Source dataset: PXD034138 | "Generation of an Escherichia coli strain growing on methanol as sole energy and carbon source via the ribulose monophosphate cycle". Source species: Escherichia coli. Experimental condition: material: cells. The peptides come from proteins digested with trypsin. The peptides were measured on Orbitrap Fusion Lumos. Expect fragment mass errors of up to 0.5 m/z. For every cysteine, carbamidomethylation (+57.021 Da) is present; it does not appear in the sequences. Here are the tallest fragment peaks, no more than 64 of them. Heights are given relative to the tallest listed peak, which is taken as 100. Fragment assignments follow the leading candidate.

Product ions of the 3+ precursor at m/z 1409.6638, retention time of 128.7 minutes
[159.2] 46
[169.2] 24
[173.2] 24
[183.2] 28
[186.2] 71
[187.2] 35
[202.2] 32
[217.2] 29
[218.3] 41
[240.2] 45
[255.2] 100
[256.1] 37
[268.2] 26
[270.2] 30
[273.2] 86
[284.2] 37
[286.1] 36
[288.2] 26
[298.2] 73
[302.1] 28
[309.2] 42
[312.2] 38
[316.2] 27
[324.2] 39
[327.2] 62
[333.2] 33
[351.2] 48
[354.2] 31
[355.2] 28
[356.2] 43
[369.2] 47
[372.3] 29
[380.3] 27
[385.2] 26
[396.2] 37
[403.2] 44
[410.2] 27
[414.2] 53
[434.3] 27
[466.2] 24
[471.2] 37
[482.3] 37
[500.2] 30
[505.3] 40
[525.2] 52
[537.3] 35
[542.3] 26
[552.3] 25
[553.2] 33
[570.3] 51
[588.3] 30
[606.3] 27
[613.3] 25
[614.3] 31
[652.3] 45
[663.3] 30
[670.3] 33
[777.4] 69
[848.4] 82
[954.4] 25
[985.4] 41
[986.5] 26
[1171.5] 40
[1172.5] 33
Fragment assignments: y(2) +AK (218.3); y(3) +D (333.2); y(4) +T (434.3); y(5) +A (505.3); y(6) +T (606.3); y(7) +G (663.3); y(8) +N (777.4); y(9) +A (848.4); y(10) +H (985.4); y(11) +W (1171.5); b(2) +AN (186.2); b(3) +S (273.2); b(4) +V (372.3); b(6) +DT (588.3); y(3)-NH3 (316.2); b(4)-H2O (354.2); b(6)-H2O (570.3); b(10)-H2O (954.4); immonium W (159.2); y(10) M+1 (986.5); y(11) M+1 (1172.5)
Leading candidate: ANSVDTVMGPLTWDEKGDLKGFEFGVFDWHANGTATDAK
Estimated probability: 90%
PTMs: none
Precursor error: +0.1 ppm
Intensity explained: 36%
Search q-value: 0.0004
Neutral mass: 4225.970 Da